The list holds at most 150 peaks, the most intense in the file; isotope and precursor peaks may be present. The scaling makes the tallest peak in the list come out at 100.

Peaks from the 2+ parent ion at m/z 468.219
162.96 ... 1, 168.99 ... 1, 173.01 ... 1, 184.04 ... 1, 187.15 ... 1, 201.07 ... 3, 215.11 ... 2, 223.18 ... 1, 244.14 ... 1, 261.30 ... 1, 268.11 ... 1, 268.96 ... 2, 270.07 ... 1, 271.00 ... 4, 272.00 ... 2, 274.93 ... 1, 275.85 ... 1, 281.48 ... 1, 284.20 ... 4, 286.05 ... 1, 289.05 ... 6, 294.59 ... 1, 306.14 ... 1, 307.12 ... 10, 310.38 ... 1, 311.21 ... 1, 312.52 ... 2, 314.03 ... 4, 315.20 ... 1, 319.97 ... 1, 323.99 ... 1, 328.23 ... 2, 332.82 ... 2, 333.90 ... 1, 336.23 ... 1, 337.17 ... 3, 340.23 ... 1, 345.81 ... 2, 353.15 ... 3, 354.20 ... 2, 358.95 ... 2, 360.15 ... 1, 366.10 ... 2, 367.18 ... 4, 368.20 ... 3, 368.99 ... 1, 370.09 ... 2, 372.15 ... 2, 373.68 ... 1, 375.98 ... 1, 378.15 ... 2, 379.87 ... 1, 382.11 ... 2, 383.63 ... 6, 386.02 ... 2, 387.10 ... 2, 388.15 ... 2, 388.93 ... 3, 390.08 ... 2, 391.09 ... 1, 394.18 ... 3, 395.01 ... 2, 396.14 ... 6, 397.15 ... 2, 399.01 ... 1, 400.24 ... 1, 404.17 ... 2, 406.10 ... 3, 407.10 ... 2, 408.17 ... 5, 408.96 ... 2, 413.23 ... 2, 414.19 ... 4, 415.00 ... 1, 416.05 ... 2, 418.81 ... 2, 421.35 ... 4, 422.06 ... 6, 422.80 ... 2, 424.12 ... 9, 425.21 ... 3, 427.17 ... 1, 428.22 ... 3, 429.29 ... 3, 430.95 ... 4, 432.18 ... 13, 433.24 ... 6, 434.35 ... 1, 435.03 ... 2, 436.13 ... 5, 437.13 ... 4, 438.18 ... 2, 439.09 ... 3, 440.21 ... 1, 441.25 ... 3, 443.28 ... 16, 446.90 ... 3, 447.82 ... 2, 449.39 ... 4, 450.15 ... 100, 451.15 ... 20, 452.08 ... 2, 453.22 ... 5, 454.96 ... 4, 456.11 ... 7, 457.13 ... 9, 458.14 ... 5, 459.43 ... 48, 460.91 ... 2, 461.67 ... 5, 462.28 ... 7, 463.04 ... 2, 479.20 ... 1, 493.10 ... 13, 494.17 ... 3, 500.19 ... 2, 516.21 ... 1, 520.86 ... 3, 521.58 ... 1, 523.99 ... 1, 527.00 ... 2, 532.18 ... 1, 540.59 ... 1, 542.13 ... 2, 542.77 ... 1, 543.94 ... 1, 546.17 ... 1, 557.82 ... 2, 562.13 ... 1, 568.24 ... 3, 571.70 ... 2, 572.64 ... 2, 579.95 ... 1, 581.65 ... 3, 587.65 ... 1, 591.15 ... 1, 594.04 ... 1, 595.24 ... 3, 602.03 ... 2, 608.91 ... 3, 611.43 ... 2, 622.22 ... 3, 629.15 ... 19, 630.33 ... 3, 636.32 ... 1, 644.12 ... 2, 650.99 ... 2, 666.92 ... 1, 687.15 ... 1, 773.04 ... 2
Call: SLLEGEGSSG, confident, 99%
Modified residues: none | Formula: C37H62N10O18 | Monoisotopic mass: 934.4244 Da | Bond coverage: 5 of 9 | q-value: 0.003 | Protein: Keratin, type I cytoskeletal 10 (KRT10, P13645) | Residues: 451-460 | Species: Homo sapiens | Neutral mass: 934.423 Da | Termini: one end was not made by the enzyme | Residues whose order the peaks leave open: S1-L2, G7-G10
Identified fragments: b2 = 201.07, y4 = 307.12, y5 = 436.13, b4 = 443.28, p-18(2+) = 459.43, y6 = 493.10, y6 M+1 = 494.17, y7 = 622.22, b6 = 629.15, b6 M+1 = 630.33

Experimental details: Organisms in this study: Caenorhabditis elegans and Homo sapiens. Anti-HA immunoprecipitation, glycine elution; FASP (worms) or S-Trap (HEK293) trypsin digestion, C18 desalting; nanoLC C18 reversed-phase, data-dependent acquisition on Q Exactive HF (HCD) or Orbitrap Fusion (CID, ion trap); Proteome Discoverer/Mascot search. Sample details: material: whole worms; extract: anti-HA immunoprecipitate; method: Orbitrap Fusion, CID ion trap. Proteolytic enzyme: trypsin. Fragmentation was carried out by CID. Low-resolution MS/MS; allow 0.5 m/z on fragment masses.